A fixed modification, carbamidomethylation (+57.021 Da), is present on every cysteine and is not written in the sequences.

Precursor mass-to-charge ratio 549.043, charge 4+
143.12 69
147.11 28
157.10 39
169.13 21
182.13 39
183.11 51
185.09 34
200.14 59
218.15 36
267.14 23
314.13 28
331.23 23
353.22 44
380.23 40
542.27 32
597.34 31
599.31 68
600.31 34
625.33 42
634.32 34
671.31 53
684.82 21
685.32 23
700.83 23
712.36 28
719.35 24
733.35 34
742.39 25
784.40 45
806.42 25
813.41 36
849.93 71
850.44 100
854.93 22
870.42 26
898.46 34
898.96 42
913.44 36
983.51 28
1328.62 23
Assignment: QVGIPSELRTEGLTDEHIAK (high)
Modified residues: none
Calculated monoisotopic mass: 2192.1437 Da
Share of listed intensity explained: 51%
Backbone bonds with an ion: 10 of 19
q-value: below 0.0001
Protein match: Small ribosomal subunit protein uS13 (rpsM, Q6MJ33)
Location: 36-55
Protein's organism: Bdellovibrio bacteriovorus
Observed mass: 2192.143 Da
Explained peaks:
* 147.11 = y(1)
* 200.14 = a(2)
* 218.15 = y(2)
* 267.14 = b(3)-18
* 314.13 = int PSE
* 331.23 = y(3)
* 380.23 = b(4)-18
* 597.34 = y(5)
* 599.31 = y(16)^3+
* 625.33 = b(12)-18^2+
* 712.36 = y(6)
* 806.42 = y(14)^2+
* 813.41 = y(7)
* 849.93 = y(15)^2+
* 850.44 = y(15)^2+ isotope
* 854.93 = b(16)-17^2+
* 898.46 = y(16)^2+
* 898.96 = y(16)^2+ isotope
* 983.51 = y(9)

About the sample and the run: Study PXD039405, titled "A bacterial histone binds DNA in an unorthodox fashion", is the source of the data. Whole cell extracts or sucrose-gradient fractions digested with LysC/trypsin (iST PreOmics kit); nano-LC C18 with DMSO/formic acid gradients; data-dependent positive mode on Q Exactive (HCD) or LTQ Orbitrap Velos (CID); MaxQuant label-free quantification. Sample conditions: organism: Bdellovibrio bacteriovorus; material: cells; extract: whole cell extract; method: Q Exactive, HCD, 120 min gradient. Proteins were proteolysed with trypsin. Ion dissociation was performed by HCD.